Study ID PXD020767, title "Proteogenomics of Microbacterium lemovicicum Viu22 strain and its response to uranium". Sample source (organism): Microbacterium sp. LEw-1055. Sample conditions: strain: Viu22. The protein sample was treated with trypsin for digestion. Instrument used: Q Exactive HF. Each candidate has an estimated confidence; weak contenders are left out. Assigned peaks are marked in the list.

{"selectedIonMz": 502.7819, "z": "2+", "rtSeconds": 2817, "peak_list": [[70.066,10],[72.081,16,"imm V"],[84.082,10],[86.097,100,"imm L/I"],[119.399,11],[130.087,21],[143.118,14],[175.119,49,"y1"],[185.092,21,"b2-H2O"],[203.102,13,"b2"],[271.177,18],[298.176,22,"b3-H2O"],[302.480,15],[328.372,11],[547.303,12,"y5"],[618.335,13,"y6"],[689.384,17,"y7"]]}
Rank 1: TTLAAMAVAR
ID confidence: firm
Elemental formula: C42H77N13O13S
Error: +0.8 ppm
Share of listed intensity explained: 70%
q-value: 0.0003
Precursor neutral mass: 1003.549 Da
Residues the ladder does not order: M6-A9